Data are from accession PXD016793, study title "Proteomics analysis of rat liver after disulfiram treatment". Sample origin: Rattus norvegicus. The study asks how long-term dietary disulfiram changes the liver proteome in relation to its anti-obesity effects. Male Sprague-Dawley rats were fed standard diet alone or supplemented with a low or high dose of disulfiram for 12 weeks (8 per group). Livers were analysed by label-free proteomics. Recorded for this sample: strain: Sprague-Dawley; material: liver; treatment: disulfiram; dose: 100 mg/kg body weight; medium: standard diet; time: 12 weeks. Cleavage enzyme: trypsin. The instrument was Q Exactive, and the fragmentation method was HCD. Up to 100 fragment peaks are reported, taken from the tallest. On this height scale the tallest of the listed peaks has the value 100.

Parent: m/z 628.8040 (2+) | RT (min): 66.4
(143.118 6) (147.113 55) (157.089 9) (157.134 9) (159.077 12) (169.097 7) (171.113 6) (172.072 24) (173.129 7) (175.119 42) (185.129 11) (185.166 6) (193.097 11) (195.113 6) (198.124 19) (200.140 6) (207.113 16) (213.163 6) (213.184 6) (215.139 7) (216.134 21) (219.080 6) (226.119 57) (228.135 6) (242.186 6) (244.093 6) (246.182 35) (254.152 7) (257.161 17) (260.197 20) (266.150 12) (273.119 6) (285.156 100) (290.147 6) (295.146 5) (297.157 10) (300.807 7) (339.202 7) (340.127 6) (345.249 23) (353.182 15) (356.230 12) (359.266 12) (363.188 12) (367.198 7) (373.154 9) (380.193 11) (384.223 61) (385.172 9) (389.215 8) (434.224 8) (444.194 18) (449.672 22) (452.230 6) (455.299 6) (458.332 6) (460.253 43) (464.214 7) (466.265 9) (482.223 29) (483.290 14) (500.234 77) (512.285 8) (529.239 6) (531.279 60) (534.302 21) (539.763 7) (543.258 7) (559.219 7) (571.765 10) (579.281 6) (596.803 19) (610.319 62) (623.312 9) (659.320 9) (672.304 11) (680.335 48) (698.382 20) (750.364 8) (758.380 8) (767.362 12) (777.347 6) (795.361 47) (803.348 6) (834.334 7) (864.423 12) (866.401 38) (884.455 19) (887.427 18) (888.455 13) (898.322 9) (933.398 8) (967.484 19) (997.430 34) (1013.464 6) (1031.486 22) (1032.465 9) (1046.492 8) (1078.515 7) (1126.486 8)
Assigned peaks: 147.113 (y1 +K), 260.197 (y2 +L), 359.266 (y3 +V), 698.382 (y6 +HSD), 884.455 (y8 +AD), 1031.486 (y9 +M[+15.9949]), 226.119 (b2 +PQ), 373.154 (b3 +M[+15.9949]), 444.194 (b4 +A), 559.219 (b5 +D), 449.672 (b8++ +HSD), 242.186 (y2-H2O), 967.484 (y9-CH4SO), 1013.464 (y9-H2O), 571.765 (y10-NH3++), 380.193 (b4-CH4SO), 340.127 (b6-NH3++), 834.334 (b8-CH4SO), 1046.492 (b10-CH4SO), 198.124 (a2), 596.803 (parent-CH4SO++)
Match: PQM[+15.9949]ADHSDVLK (prob. 99%)
Modifications: oxidation on M3 | Calculated mass: 1255.5867 Da | Error: +5.4 ppm | Matched intensity: 22% | Bond coverage: 7 of 10 | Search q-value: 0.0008 | Source protein: Hydroxymethylglutaryl-CoA lyase, mitochondrial (Hmgcl, P97519) | Measured neutral mass: 1255.593 Da | Peptide ends: one end was not made by the enzyme